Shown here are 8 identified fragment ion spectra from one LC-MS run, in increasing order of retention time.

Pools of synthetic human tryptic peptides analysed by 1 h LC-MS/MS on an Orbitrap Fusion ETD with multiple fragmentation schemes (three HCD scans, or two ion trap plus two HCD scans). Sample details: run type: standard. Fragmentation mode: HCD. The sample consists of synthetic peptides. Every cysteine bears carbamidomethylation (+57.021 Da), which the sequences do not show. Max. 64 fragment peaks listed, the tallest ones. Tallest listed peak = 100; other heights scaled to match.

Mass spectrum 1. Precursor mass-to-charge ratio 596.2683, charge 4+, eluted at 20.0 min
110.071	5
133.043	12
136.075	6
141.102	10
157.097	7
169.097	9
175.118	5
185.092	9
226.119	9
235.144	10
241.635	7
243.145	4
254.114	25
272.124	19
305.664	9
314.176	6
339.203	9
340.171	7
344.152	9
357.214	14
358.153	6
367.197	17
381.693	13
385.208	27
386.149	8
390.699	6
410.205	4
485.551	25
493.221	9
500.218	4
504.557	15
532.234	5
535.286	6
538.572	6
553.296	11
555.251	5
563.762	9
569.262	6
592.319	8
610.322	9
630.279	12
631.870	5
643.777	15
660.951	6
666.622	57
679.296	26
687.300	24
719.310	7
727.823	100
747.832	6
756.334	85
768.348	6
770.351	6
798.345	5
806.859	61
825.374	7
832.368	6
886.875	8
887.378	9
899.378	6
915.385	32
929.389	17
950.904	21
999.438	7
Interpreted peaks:
mz,ion
175.12,y1 +R
493.22,y4 +SAC
630.28,y5 +H
687.30,y6 +G
344.15,y6++
899.38,y8 +PD
563.76,y10++ +AR
643.78,y11++ +C
679.30,y12++ +A
727.82,y13++ +P
485.55,y13+++
756.33,y14++ +G
504.56,y14+++
806.86,y15++ +T
886.88,y16++ +C
915.39,y17++ +G
950.90,y18++ +A
999.44,y19++ +P
666.62,y19+++
185.09,b2 +PS
272.12,b3 +S
385.21,b4 +L
553.30,b6 +PA
610.32,b7 +G
770.35,b8 +C
555.25,y10-NH3++
719.31,y13-NH3++
798.35,y15-NH3++
254.11,b3-H2O
367.20,b4-H2O
535.29,b6-H2O
157.10,a2
357.21,a4
141.10,int. PA-CO
169.10,int. PA
226.12,int. PAG
339.20,int. LPAG
386.15,int. PAGC
110.07,H immonium
133.04,C(cam) immonium
887.38,y16++ M+1
Best match: PSSLPAGCTGPACARPDGHSACR
ID confidence: 99%
Other candidates: nothing close

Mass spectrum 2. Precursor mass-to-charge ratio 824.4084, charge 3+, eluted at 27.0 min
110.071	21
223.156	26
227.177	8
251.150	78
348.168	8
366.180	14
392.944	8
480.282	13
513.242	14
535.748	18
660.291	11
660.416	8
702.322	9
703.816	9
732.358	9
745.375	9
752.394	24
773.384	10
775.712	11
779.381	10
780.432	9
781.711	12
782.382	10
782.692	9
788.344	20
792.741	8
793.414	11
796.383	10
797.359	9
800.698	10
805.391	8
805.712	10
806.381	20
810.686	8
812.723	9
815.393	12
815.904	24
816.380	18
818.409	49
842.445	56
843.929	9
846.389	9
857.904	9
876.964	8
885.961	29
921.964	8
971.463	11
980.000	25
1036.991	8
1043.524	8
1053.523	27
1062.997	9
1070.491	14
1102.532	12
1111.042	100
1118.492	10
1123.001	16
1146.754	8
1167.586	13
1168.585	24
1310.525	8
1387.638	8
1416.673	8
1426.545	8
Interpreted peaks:
mz,ion
660.42,y6
745.38,y14++
842.45,y16++ +PP
885.96,y17++ +S
980.00,y19++ +GM
1053.52,y20++ +F
1111.04,y21++ +D
1167.59,y22++ +L
251.15,b2 +HL
366.18,b3 +D
513.24,b4 +F
788.34,b7 +GMS
1063.00,b20++
876.96,y17-H2O++
971.46,y19-NH3++
1102.53,y21-NH3++
348.17,b3-H2O
223.16,a2
818.41,p-H2O+++
110.07,H immonium
Best match: HLDFGMSPPACAGPHHVQGKSLK
ID confidence: 90%
Other candidates: nothing close

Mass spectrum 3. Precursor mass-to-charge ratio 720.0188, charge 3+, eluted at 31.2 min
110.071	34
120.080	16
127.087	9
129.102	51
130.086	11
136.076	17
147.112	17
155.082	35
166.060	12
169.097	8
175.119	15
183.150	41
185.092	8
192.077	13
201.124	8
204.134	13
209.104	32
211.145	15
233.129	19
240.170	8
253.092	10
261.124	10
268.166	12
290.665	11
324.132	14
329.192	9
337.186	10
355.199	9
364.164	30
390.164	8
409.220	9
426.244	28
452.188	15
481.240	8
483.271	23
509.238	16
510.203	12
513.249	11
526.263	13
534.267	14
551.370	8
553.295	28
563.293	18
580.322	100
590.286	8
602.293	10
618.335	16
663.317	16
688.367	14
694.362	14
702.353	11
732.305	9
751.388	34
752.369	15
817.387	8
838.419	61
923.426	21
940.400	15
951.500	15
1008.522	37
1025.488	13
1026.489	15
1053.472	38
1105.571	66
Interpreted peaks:
mz,ion
175.12,y1 +R
329.19,y3 +PG
426.24,y4 +P
483.27,y5 +G
580.32,y6 +P
290.67,y6++
694.36,y7 +N
751.39,y8 +G
838.42,y9 +S
951.50,y10 +L
1008.52,y11 +G
1105.57,y12 +P
553.30,y12++
209.10,b2 +AH
324.13,b3 +D
452.19,b5 +GA
940.40,b10
1053.47,b11 +L
409.22,y4-NH3
563.29,y6-NH3
752.37,y16-H2O++
1025.49,a11
127.09,int. PG-CO
155.08,int. PG
183.15,int. LP-CO
201.12,int. LS
211.15,int. LP
253.09,int. HD
268.17,int. GLP
355.20,int. PGLS
526.26,int. PGLSGN
110.07,H immonium
1026.49,a11 M+1
Best match: AHDGAKGDMGLPGLSGNPGPPGR
ID confidence: 99%
Other candidates: nothing close

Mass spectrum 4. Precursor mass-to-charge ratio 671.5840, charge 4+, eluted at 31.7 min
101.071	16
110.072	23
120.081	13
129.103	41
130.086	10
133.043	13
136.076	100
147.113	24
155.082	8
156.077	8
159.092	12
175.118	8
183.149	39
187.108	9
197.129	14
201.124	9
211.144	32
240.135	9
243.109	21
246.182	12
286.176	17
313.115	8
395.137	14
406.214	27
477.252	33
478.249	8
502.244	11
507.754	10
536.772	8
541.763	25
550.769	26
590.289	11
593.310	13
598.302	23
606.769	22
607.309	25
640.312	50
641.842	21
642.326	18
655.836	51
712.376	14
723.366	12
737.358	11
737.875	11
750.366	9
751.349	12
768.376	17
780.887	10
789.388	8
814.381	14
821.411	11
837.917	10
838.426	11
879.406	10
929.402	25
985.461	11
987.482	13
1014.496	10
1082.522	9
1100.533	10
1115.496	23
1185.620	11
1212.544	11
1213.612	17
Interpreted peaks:
mz,ion
147.11,y1 +K
246.18,y2 +V
406.21,y3 +C
477.25,y4 +A
640.31,y5 +Y
768.38,y6 +Q
211.14,b2 +IP
1213.61,b11
607.31,b11++
655.84,b12++ +P
712.38,b13++ +L
129.10,y1-H2O
130.09,y1-NH3
751.35,y6-NH3
879.41,y7-NH3
814.38,y14-NH3++
598.30,b11-H2O++
183.15,a2
1185.62,a11
155.08,int. PG
243.11,int. NQ
395.14,int. YAC
101.07,Q immonium
110.07,H immonium
120.08,F immonium
133.04,C(cam) immonium
136.08,Y immonium
Best match: IPPGFHRAYSSPLYSNQQYACVK
ID confidence: 90%
Other candidates: nothing close

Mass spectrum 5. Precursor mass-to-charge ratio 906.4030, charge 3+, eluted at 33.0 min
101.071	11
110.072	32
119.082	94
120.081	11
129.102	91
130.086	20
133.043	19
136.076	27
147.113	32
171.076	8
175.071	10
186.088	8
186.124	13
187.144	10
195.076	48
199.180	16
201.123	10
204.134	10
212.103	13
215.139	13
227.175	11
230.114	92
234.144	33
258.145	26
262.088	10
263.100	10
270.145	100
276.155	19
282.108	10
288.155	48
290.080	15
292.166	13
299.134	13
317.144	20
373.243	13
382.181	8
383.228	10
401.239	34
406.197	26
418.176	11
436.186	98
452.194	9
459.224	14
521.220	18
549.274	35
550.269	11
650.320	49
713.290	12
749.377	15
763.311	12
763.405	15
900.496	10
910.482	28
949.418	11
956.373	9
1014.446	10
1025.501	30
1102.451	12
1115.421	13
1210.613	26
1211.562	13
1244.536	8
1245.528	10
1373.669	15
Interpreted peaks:
mz,ion
147.11,y1 +K
276.16,y2 +E
436.19,y3 +C
549.27,y4 +L
650.32,y5 +T
763.41,y6 +L
910.48,y7 +F
1025.50,y8 +D
1210.61,y10 +GK
1373.67,y11 +Y
1014.45,y16++
1244.54,y21++
230.11,b2 +TQ
317.14,b3 +S
129.10,y1-H2O
130.09,y1-NH3
258.15,y2-H2O
418.18,y3-H2O
212.10,b2-H2O
299.13,b3-H2O
186.12,int. GK
187.14,int. LT-CO
215.14,int. LT
262.09,int. CE-CO
290.08,int. CE
101.07,Q immonium
110.07,H immonium
120.08,F immonium
133.04,C(cam) immonium
136.08,Y immonium
Best match: TQSTGNTHDCNQYGKDFLTLCEK
ID confidence: 99%
Other candidates: nothing close

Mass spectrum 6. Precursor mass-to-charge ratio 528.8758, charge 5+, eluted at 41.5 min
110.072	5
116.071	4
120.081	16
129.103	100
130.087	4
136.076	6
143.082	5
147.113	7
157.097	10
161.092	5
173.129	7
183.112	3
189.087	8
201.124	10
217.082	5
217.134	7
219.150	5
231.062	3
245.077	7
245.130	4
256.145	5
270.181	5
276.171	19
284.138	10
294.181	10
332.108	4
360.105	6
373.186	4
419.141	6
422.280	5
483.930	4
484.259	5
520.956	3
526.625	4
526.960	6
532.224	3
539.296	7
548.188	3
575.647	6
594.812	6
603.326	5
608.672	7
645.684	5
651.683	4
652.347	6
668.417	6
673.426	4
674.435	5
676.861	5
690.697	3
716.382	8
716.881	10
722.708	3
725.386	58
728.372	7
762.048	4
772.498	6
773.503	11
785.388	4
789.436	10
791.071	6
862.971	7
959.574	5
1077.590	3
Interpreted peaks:
mz,ion
147.11,y1 +K
294.18,y2 +F
422.28,y3 +K
668.42,y5 +FV
1077.59,y9
539.30,y9++
603.33,y10++ +Q
676.86,y11++ +F
725.39,y12++ +P
483.93,y12+++
789.44,y13++ +K
526.63,y13+++
862.97,y14++ +F
575.65,y14+++
608.67,y15+++ +V
651.68,y16+++ +E
728.37,y18+++ +DD
762.05,y19+++ +T
791.07,y20+++ +S
157.10,b2 +GV
270.18,b3 +I
130.09,y1-NH3
276.17,y2-H2O
594.81,y10-NH3++
716.38,y12-H2O++
716.88,y12-NH3++
129.10,a2
161.09,int. ST-CO
173.13,int. IS-CO
183.11,int. IS-H2O
189.09,int. ST
201.12,int. IS
217.08,int. TD
217.13,int. PF-CO
231.06,int. DD
245.08,int. DE
245.13,int. PF
332.11,int. TDD
360.11,int. DDE
373.19,int. PFQ
419.14,int. STDD
110.07,H immonium
120.08,F immonium
526.96,y13+++ M+1
Best match: GVISTDDEVFKPFQANSHFVKFK
ID confidence: 99%
Other candidates: nothing close

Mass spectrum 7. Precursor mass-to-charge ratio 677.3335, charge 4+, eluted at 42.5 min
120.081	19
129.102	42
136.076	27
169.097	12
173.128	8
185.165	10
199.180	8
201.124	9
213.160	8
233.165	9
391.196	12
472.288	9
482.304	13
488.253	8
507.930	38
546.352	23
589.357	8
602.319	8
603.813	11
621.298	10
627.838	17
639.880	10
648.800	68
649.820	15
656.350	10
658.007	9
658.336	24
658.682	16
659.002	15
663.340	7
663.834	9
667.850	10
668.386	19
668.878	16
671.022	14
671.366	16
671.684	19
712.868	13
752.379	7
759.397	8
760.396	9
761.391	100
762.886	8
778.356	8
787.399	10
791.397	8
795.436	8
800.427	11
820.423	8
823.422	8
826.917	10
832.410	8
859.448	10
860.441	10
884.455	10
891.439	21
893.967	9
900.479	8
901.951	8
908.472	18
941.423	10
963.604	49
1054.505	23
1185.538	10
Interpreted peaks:
mz,ion
472.29,y4
759.40,y7 +GTE
860.44,y8 +T
603.81,y11++ +SMK
712.87,y13++ +AF
761.39,y14++ +P
507.93,y14+++
826.92,y15++ +M
391.20,b3 +IYN
778.36,b6 +HSY
891.44,b7 +I
1054.51,b8 +Y
1185.54,b9 +M
752.38,y14-H2O++
120.08,F immonium
136.08,Y immonium
Best match: IYNHSYIYMPAFSMKTGTEPSLR
ID confidence: 90%
Other candidates: nothing close

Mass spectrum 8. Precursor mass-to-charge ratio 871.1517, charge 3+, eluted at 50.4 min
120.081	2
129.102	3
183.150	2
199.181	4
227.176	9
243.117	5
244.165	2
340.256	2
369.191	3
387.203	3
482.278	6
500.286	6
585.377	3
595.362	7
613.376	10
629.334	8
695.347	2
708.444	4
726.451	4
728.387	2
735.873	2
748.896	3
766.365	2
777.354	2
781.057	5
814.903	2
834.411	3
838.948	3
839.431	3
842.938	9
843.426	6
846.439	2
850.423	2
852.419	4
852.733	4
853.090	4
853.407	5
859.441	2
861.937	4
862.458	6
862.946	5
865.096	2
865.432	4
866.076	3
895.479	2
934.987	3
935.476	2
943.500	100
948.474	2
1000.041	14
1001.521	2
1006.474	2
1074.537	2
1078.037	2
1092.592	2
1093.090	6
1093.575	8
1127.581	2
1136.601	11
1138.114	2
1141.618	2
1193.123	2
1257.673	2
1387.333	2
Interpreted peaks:
mz,ion
846.44,y14++
943.50,y16++ +PP
1000.04,y17++ +I
1093.09,y18++ +W
1136.60,y19++ +S
1193.12,y20++ +I
227.18,b2 +LL
340.26,b3 +I
613.38,b5 +SW
726.45,b6 +I
934.99,y16-NH3++
1127.58,y19-H2O++
595.36,b5-H2O
708.44,b6-H2O
199.18,a2
585.38,a5
369.19,int. ISW-H2O
387.20,int. ISW
500.29,int. LISW
Best match: LLISWIPPEQSNGIIQSYRLQR
ID confidence: 90%
Other candidates: nothing close